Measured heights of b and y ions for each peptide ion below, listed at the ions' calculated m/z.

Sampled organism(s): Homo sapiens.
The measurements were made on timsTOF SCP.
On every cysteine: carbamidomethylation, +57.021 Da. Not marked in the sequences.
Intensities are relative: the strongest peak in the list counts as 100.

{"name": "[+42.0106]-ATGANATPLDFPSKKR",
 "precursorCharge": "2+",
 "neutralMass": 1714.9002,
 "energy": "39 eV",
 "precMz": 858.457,
 "moz": [272.124, 343.161, 457.204, 518.341, 528.241, 615.394, 629.289, 762.462, 877.489, 1087.626],
 "relInt": [100, 57, 40, 40, 44, 41, 62, 7, 29, 17],
 "ann": ["b3", "b4", "b5", "y4", "b6", "y5", "b7", "y6", "y7", "y9"]}

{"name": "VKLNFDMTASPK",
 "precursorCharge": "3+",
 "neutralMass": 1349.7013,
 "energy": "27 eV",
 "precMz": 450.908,
 "moz": [244.166, 331.198, 402.235, 455.298, 503.282, 634.323, 717.393],
 "relInt": [100, 84, 74, 70, 52, 71, 62],
 "ann": ["y2", "y3", "y4", "b4", "y5", "y6", "b6"]}

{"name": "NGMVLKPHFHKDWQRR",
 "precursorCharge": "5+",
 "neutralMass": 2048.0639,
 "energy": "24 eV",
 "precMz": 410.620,
 "moz": [322.183, 323.183, 331.220, 380.696, 439.239, 444.744, 459.279, 513.273, 586.807, 643.360, 645.350, 645.358, 703.863, 760.385],
 "relInt": [82, 72, 78, 70, 50, 42, 53, 79, 100, 68, 32, 44, 69, 48],
 "ann": ["b6²⁺", "y4²⁺", "y2", "y5²⁺", "b8²⁺", "y6²⁺", "y3", "y7²⁺", "y8²⁺", "b6", "b11²⁺", "y4", "y10²⁺", "y5"]}

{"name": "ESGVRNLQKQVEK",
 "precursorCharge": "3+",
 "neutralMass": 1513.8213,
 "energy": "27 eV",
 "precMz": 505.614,
 "moz": [276.155, 375.224, 436.764, 493.785, 503.282, 506.780, 529.273, 570.810, 571.836, 620.344, 621.370, 631.377, 643.316, 649.881, 693.397, 884.458],
 "relInt": [53, 39, 48, 42, 39, 19, 18, 52, 100, 56, 47, 8, 56, 49, 63, 42],
 "ann": ["y2", "y3", "y7²⁺", "y8²⁺", "y4", "b9²⁺", "b5", "b10²⁺", "y9²⁺", "b11²⁺", "y10²⁺", "y5", "b6", "y11²⁺", "y12²⁺", "b8"]}

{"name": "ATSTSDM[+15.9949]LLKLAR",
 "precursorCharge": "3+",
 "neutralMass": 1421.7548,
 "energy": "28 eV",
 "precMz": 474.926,
 "moz": [246.156, 357.255, 359.240, 430.773, 487.335, 488.286, 531.802, 582.326, 600.419, 625.842, 713.503, 860.539, 975.566],
 "relInt": [47, 59, 43, 26, 65, 67, 100, 64, 88, 61, 85, 11, 18],
 "ann": ["y2", "y6²⁺", "y3", "y7²⁺", "y4", "y8²⁺", "y9²⁺", "y10²⁺", "y5", "y11²⁺", "y6", "y7", "y8"]}

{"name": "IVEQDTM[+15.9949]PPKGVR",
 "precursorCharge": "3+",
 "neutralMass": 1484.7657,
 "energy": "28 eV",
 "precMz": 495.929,
 "moz": [274.187, 327.208, 331.209, 400.726, 459.304, 508.763, 556.357, 572.793, 585.288, 637.314, 653.409, 656.334, 800.445, 901.492],
 "relInt": [94, 81, 80, 93, 83, 81, 40, 43, 41, 100, 95, 63, 80, 52],
 "ann": ["y2", "y6²⁺", "y3", "y7²⁺", "y4", "y9²⁺", "y5", "y10²⁺", "b5", "y11²⁺", "y6", "b12²⁺", "y7", "y8"]}

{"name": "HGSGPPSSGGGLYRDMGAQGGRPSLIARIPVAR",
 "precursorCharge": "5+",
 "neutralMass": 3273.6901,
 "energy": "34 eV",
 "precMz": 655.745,
 "moz": [282.120, 339.141, 436.194, 442.277, 555.361, 577.765, 596.880, 655.815, 878.375],
 "relInt": [38, 100, 82, 43, 48, 90, 64, 62, 63],
 "ann": ["b3", "b4", "b5", "y4", "y5", "b13²⁺", "y11²⁺", "b14²⁺", "b11"]}

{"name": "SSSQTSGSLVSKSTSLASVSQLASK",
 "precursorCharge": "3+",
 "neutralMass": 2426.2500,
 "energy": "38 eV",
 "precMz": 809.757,
 "moz": [390.162, 410.232, 502.293, 546.325, 578.242, 633.357, 703.896, 722.295, 732.425, 747.412, 796.946, 819.457, 848.423, 890.494, 897.004, 925.515, 969.031, 1003.578, 1005.503],
 "relInt": [52, 62, 19, 49, 53, 57, 63, 36, 100, 52, 25, 39, 41, 23, 20, 55, 18, 25, 23],
 "ann": ["b4", "y8²⁺", "y10²⁺", "y5", "b6", "y6", "y14²⁺", "b8", "y7", "y15²⁺", "y16²⁺", "y8", "b18²⁺", "y9", "y18²⁺", "y19²⁺", "y20²⁺", "y10", "b21²⁺"]}

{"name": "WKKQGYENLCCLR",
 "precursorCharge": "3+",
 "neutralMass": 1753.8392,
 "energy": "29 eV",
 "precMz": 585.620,
 "moz": [288.203, 304.636, 315.182, 361.178, 396.214, 418.199, 443.277, 448.234, 460.735, 482.721, 517.756, 564.252, 571.335, 574.298, 608.264, 628.357, 656.792, 720.840, 721.348, 784.887, 790.871, 791.420, 835.391, 920.462, 964.434, 1034.505, 1184.519],
 "relInt": [41, 39, 52, 34, 47, 29, 39, 49, 45, 43, 24, 22, 6, 56, 100, 57, 26, 39, 58, 52, 14, 51, 87, 23, 24, 12, 13],
 "ann": ["y2", "y4²⁺", "b2", "y5²⁺", "b6²⁺", "y6²⁺", "b3", "y3", "b7²⁺", "y7²⁺", "b8²⁺", "y8²⁺", "b4", "b9²⁺", "y4", "b5", "y10²⁺", "y11²⁺", "y5", "y12²⁺", "b12²⁺", "b6", "y6", "b7", "y7", "b8", "y9"]}

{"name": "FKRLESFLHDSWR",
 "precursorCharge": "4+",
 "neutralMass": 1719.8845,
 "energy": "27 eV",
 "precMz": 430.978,
 "moz": [350.662, 432.272, 448.230, 563.257, 700.316, 761.430, 813.400],
 "relInt": [92, 100, 67, 25, 37, 13, 25],
 "ann": ["y5²⁺", "b3", "y3", "y4", "y5", "b6", "y6"]}

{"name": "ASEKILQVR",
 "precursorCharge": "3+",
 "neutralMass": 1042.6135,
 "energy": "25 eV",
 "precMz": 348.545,
 "moz": [378.758, 402.246, 416.214, 515.330, 628.414, 756.509],
 "relInt": [46, 73, 53, 62, 100, 39],
 "ann": ["y6²⁺", "y3", "b4", "y4", "y5", "y6"]}